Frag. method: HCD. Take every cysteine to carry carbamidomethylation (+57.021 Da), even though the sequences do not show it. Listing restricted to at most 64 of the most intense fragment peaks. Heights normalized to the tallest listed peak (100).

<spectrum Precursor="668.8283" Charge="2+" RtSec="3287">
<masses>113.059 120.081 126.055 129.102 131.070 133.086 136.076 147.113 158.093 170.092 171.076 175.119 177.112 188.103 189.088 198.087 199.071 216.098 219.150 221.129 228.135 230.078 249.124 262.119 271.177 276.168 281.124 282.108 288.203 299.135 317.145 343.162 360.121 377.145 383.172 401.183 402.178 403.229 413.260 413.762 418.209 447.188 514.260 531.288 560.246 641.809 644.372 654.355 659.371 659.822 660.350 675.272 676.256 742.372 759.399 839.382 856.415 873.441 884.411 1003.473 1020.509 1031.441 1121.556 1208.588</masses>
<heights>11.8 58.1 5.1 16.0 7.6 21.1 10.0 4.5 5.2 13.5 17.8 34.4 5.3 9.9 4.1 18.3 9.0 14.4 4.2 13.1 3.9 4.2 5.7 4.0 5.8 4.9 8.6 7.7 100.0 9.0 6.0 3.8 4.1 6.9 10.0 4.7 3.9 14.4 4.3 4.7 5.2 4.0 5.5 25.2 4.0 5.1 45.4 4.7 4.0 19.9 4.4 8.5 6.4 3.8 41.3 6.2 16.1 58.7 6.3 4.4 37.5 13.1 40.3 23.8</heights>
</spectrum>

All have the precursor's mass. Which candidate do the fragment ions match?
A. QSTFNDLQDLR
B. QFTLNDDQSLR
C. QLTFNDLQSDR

A - QSTFNDLQDLR.

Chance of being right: 0.99
Annotation: 288.203 [y2]; 873.441 [y7]; 120.081 [F immonium]; 644.372 [y5]; 759.399 [y6]; 1121.556 [y9]; 1020.509 [y8]; 175.119 [y1]; 531.288 [y4]; 1208.588 [y10]; 659.822 [parent-H2O^2]; 198.087 [b2-H2O]; 171.076 [int ST-H2O]; 856.415 [y7-NH3]; 216.098 [b2]; 403.229 [y3]; 221.129 [int TF-CO]; 1031.441 [b9-H2O]; 188.103 [a2]; 199.071 [b2-NH3]; 299.135 [b3-H2O]; 675.272 [b6-H2O]; 377.145 [int FND]; 676.256 [b6-NH3]; 317.145 [b3]; 271.177 [y2-NH3]; 249.124 [int TF]; 514.260 [y4-NH3]; 158.093 [y1-NH3]; 230.078 [int ND]; 189.088 [int ST]; 560.246 [b5-H2O]; 447.188 [b4-NH3]; 262.119 [int FN]; 742.372 [y6-NH3]; 343.162 [int NDL]